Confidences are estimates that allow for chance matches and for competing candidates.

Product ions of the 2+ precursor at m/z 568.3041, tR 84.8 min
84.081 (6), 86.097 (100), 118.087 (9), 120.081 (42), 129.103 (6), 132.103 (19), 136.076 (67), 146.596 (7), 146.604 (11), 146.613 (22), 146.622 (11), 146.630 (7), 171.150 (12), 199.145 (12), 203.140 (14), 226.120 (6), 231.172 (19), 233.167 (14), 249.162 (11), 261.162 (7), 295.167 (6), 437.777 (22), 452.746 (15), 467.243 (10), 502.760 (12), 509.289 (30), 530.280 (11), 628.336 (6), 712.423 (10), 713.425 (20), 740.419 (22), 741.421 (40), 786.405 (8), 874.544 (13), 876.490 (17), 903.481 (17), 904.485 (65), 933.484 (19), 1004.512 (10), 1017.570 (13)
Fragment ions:
imm. L/I	86.097
imm. F	120.081
y1+	132.103
a2+	171.150
b2+	199.145
y2+	203.140
b8+	786.405
b10+	1004.512
Call: VVISSDGQFAL
Reliability: 90%
Elemental formula: C51H82N12O17 | Theoretical neutral mass: 1134.5921 Da | Mass error: +1.4 ppm | Protein: Small ribosomal subunit protein RACK1 (RACK1, P63244) | Organism: Homo sapiens | Measured neutral mass: 1134.594 Da | Order taken from the database: I3-Q8

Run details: In terms of species, the sample is from Homo sapiens. Conditions of this sample: run type: fraction series; strain: SK-N-MC expressing HLA-A*02:01; material: cells; health: Ewing sarcoma; treatment: interferon gamma; dose: 100 IU/mL; time: 24 h; extract: HLA class I peptides (bb7.2 immunoprecipitation); fraction: 2. No protease was added before measurement. Acquired on Orbitrap Fusion with HCD.